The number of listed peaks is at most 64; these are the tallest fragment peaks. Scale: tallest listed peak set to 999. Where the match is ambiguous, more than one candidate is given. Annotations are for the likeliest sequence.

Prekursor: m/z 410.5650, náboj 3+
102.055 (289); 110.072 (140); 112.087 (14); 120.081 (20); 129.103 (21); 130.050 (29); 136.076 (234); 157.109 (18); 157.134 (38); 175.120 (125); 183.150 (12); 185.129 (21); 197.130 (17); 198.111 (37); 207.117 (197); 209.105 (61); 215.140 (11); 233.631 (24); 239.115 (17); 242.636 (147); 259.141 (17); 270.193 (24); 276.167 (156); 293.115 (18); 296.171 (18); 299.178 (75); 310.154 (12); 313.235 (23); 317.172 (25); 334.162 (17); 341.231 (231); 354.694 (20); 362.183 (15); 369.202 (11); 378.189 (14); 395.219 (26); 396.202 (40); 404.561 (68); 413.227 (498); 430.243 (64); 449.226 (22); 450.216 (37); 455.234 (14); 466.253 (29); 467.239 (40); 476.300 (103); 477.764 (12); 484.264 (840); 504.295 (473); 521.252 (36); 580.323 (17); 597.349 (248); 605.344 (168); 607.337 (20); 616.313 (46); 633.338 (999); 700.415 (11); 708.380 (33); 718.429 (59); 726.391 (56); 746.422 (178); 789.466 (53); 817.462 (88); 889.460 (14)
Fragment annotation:
175.120: y1 +R
276.167: y2 +T
413.227: y3 +H
207.117: y3^2
484.264: y4 +A
242.636: y4^2
597.349: y5 +I
299.178: y5^2
726.391: y6 +E
889.460: y7 +Y
270.193: b2 +RL
341.231: b3 +A
504.295: b4 +Y
633.338: b5 +E
317.172: b5^2
746.422: b6 +I
817.462: b7 +A
477.764: b8^2 +H
157.109: y1-18
259.141: y2-17
395.219: y3-18
396.202: y3-17
198.111: y3-18^2
466.253: y4-18
467.239: y4-17
233.631: y4-18^2
580.323: y5-17
708.380: y6-18
354.694: y6-18^2
616.313: b5-17
313.235: a3
476.300: a4
605.344: a5
718.429: a6
789.466: a7
404.561: parent-18^3
157.134: internal-LA-28
185.129: internal-LA
209.105: internal-AH
239.115: internal-HT
293.115: internal-YE
310.154: internal-AHT
102.055: imm(E)
110.072: imm(H)
112.087: imm(R-17)
136.076: imm(Y)
Candidate: RLAYEIAHTR, probability 99%
Mods: none
Calculated monoisotopic mass: 1228.6677 Da
Error: +4.5 ppm
Matched intensity: 94%
Backbone bonds with an ion: 8 of 9
Protein: Small ribosomal subunit protein bS6 (rpsF, A0A1M6D3X8)
Residues: 47-56
Measured neutral mass: 1228.673 Da
Residues whose order the peaks leave open: R1-L2

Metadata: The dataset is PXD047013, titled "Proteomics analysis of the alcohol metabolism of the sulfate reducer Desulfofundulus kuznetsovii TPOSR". The analysed material came from Desulfofundulus sp. TPOSR. Conditions of this sample: strain: TPOSR (DSM 110707); genome: GCF_011393055.1; material: cells; treatment: lactate (20 mM) as electron donor; time: mid-exponential phase. Peptides were generated by digestion with trypsin. Instrument = Orbitrap Exploris 480; fragmentation = HCD.